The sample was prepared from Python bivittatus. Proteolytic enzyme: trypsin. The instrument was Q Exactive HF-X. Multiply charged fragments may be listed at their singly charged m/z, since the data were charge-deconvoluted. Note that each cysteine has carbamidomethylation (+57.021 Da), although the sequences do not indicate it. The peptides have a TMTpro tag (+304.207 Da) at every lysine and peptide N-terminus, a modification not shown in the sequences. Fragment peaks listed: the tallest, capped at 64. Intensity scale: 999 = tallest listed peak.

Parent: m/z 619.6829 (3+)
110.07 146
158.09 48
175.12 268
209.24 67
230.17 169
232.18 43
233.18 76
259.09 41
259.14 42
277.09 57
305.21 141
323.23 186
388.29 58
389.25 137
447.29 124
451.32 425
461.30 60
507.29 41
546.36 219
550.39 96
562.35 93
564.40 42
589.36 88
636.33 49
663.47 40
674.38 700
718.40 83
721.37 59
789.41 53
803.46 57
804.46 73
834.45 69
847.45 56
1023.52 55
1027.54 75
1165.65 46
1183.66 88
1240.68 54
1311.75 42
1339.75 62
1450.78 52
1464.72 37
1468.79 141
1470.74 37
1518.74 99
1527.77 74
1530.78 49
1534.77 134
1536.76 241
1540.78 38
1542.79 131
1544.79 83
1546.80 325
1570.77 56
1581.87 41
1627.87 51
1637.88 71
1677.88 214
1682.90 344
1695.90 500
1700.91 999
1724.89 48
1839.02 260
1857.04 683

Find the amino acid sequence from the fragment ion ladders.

The 3+ precursor at m/z 619.6829 corresponds to a neutral mass of 1856.027 Da.

Start at 19.018 (water plus a proton) and follow the y series from the C-terminus:
y1 175.12: +156.10 = R
y3 389.25: +214.13 = a gap that could be L/I + T
y? 674.38: +285.13 = a gap that could be E + R, or V + W
y? 789.41: +115.03 = D
Step from the final y ion to the whole peptide (MH+): 1067.62 = unidentified residues

Reading the b ions from the N-terminus, with a proton (1.007) as the start:
b? 507.29: +506.28 = a gap that could be A + M, or D + S, or T + T, after taking off the terminal +304.21
b? 636.33: +129.04 = E
b? 1183.66: +547.33 = a gap that could be D + K(+304.21)
b? 1240.68: +57.02 = G
b? 1339.75: +99.07 = V
b? 1468.79: +129.04 = E
b? 1581.87: +113.08 = L/I
From the last b ion to the whole peptide (MH+ - H2O): 257.15 = a gap that could be R + T

From b 636.33, y 789.41 and the neutral mass: 432.30 = K(+304.21)
From b 1581.87, y 175.12 and the neutral mass: 101.05 = T

Reading, N- to C-terminus: (506.28 Da)EKDGVELTR (unresolved stretches are given as masses). Mass does not tell L from I, so L stands for either.

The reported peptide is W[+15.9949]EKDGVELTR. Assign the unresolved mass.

506.28 Da is [+304.2071]-W[+15.9949], whose residues add up to 506.281.
Calculated mass 1856.029 Da; observed 1856.027 Da.

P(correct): 0.90
Annotation: 158.09 y1-NH3, 175.12 y1, 259.14 y2-NH3, 305.21 intact tag, 389.25 y3, 507.29 b1, 636.33 b2, 674.38 y6, 789.41 y7, 1165.65 b4-H2O, 1183.66 b4, 1240.68 b5, 1311.75 a6, 1339.75 b6, 1450.78 b7-H2O, 1468.79 b7, 1581.87 b8, 1857.04 precursor